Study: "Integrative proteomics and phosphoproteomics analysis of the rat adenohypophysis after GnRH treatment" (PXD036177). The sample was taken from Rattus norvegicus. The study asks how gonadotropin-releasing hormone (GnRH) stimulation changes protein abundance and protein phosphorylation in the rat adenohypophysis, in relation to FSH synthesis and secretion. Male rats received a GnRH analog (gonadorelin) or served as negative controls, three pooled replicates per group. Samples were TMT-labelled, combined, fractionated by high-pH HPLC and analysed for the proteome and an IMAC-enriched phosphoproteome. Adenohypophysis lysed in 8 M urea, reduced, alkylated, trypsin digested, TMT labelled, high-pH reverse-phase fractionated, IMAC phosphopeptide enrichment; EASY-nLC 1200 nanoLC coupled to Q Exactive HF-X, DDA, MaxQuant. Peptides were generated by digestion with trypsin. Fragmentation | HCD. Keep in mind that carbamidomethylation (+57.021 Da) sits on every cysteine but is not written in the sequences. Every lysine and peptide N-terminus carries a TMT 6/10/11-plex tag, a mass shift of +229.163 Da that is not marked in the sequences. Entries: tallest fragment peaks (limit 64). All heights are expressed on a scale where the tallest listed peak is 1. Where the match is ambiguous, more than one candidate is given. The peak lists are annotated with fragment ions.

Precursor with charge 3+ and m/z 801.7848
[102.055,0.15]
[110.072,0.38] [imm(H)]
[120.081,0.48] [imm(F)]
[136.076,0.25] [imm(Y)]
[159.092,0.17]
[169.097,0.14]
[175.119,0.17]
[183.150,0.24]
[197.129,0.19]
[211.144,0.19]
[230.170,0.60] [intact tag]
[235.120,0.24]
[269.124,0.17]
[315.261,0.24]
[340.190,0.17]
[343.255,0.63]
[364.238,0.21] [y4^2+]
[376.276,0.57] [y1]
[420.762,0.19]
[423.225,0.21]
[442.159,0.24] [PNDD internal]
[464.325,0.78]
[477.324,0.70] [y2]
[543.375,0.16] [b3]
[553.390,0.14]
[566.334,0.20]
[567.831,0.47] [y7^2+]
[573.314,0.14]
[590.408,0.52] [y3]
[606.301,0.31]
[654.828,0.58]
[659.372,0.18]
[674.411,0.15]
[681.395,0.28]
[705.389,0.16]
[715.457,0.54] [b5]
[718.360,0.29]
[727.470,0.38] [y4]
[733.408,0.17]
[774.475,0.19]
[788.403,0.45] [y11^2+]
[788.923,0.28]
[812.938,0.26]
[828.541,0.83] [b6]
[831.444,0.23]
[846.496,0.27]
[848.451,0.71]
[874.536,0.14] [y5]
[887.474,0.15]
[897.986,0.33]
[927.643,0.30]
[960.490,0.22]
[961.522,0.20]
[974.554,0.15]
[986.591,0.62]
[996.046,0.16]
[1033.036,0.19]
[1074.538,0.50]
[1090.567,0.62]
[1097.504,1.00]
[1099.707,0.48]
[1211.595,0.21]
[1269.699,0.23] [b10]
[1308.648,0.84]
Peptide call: SILTAIPNDDPYFHITK
ID confidence: 0.98
Lower-ranked matches: none
PTMs: only the fixed ones
Formula: C106[13C]8H177N23[15N]2O31
Theoretical neutral mass: 2402.3251 Da
Intensity explained: 33%
Bond coverage: 9 of 16